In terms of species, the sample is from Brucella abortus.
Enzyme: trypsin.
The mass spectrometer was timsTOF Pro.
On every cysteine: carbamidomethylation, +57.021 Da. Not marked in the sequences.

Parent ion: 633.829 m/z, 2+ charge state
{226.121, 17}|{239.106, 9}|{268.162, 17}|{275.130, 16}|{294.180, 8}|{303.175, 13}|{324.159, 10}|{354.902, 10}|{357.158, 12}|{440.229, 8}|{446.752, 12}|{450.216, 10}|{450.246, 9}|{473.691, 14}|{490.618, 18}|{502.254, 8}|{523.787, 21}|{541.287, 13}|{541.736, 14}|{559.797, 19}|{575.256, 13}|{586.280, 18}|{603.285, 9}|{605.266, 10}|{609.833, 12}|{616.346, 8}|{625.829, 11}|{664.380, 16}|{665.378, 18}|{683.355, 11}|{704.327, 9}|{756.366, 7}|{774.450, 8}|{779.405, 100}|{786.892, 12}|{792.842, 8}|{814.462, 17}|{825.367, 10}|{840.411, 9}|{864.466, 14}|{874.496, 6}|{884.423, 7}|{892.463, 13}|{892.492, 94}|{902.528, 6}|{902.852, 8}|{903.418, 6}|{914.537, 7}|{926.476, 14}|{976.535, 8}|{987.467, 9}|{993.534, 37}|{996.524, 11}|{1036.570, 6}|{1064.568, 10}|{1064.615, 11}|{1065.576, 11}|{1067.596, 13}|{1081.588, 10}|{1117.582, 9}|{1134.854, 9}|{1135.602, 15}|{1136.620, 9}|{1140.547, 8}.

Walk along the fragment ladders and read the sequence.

The precursor ion at m/z 633.829 carries charge 2+, so its neutral mass is 1265.643 Da.

The y series is read from the C-terminus and starts from water plus a proton (19.018):
y2 303.175: +284.157 = possibly Q + R
y3 450.246: +147.071 = F
y5 664.380: +214.134 = possibly L/I + T
y6 779.405: +115.025 = D
y7 892.492: +113.087 = L/I
y8 993.534: +101.042 = T
y9 1064.568: +71.034 = A
y10 1135.602: +71.034 = A
Taking the last y ion from MH+ leaves 131.05 = M

b series read N-terminus first; origin at a proton (1.007):
b? 603.285: +602.278 = a gap, not read here
b? 704.327: +101.042 = T

From b 704.327, y 450.246 and the neutral mass: 113.08 = L/I

Combined: MAATLDTLF[gap 284.157]. These steps give only the mass of each gap. Mass does not tell L from I, so L stands for either.

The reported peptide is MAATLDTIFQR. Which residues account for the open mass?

- QR: calculated 284.160, observed 284.157
Calculated mass 1265.644 Da; observed 1265.643 Da.

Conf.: 99%
Peak labels: 303.175 is y2, 357.158 is b4-H2O, 446.752 is y7++, 450.246 is y3, 523.787 is y9-H2O++, 559.797 is y10-NH3++, 603.285 is b6, 664.380 is y5, 704.327 is b7, 779.405 is y6, 892.492 is y7, 993.534 is y8, 1064.568 is y9, 1065.576 is y9 iso1, 1117.582 is y10-H2O, 1135.602 is y10